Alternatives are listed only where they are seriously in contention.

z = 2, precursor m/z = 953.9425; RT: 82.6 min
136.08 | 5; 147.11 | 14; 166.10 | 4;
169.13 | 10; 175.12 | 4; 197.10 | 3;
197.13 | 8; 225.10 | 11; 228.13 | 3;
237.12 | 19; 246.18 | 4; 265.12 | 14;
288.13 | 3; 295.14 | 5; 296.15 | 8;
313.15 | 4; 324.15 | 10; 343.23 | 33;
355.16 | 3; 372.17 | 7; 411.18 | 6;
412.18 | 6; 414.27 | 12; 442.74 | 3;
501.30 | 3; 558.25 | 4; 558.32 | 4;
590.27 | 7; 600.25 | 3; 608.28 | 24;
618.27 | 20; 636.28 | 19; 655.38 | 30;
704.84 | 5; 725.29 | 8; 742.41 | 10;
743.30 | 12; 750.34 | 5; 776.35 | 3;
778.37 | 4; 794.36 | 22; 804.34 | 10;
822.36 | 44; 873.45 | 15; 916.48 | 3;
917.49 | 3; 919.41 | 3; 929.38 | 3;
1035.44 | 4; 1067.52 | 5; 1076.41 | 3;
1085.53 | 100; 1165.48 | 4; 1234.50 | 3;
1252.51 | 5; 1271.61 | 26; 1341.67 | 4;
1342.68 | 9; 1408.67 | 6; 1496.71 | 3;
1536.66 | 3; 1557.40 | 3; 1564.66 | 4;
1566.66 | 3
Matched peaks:
  147.11 y1 +K
  246.18 y2 +V
  343.23 y3 +P
  414.27 y4 +A
  501.30 y5 +S
  558.32 y6 +G
  655.38 y7 +P
  742.41 y8 +S
  873.45 y9 +M
  1085.53 y11 +PD
  1271.61 y12 +W
  1408.67 y13 +H
  704.84 y13²⁺
  265.12 b2 +TY
  412.18 b3 +F
  636.28 b5 +SH
  822.36 b6 +W
  919.41 b7 +P
  1165.48 b9 +DM
  1252.51 b10 +S
  1564.66 b14
  1067.52 y11-H2O
  618.27 b5-H2O
  804.34 b6-H2O
  1234.50 b10-H2O
  237.12 a2
  608.28 a5
  794.36 a6
  1536.66 a14
  169.13 PV-CO internal
  197.10 SH-CO internal
  197.13 PV internal
  225.10 SH internal
  296.15 HW-CO internal
  313.15 PGSA internal
  324.15 HW internal
  372.17 FSH internal
  411.18 SHW internal
  558.25 FSHW internal
  136.08 Y immonium
First choice: TYFSHWPDMSPGSAPVK [99%]
Formula: C88H123N21O25S; Precursor error: -0.8 ppm; Share of listed intensity explained: 84%; Order not shown by the fragments: T1-Y2

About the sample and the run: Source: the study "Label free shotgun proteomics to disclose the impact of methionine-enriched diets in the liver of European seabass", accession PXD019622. The material is from Dicentrarchus labrax. Proteins were digested with trypsin. Spectrometer: Q Exactive.